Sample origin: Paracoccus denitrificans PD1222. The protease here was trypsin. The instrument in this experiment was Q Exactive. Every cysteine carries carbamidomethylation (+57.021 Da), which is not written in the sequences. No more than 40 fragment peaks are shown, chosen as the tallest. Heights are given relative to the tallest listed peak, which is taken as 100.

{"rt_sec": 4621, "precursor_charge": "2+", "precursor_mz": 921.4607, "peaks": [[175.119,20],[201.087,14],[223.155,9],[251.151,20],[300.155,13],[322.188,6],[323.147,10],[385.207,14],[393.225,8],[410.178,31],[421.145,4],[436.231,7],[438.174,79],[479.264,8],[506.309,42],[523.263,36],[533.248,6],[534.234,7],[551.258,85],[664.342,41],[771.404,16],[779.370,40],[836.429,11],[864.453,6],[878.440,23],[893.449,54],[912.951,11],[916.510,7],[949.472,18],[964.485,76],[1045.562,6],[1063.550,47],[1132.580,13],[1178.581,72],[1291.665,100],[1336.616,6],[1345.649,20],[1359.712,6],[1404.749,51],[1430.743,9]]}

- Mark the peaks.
  175.119 is y1 +R, 322.188 is y2 +F, 393.225 is y3 +A, 506.309 is y4 +I, 836.429 is y8, 893.449 is y9 +G, 964.485 is y10 +A, 1063.550 is y11 +V, 1178.581 is y12 +D, 1291.665 is y13 +L, 1404.749 is y14 +L, 771.404 is y15^2+ +H, 438.174 is b4, 551.258 is b5 +L, 664.342 is b6 +L, 779.370 is b7 +D, 878.440 is b8 +V, 949.472 is b9 +A, 1336.616 is b14, 421.145 is b4-17, 533.248 is b5-18, 534.234 is b5-17, 523.263 is b11-18^2+, 410.178 is a4, 912.951 is p-17^2+, 223.155 is int HL-28, 251.151 is int HL, 323.147 is int GQH, 436.231 is int GQHL, 479.264 is int HLLD

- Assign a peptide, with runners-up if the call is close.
  DGQHLLDVAGGTGDIAFR (very high, 99%)
Further peaks fit a co-eluting peptide: AEVIANLSEGQTVEGVVK, charge 2, m/z 921.99; its peaks: 201.087 is b2, 300.155 is b3, 916.510 is y9, 1132.580 is y11, 1359.712 is y13, 1430.743 is y14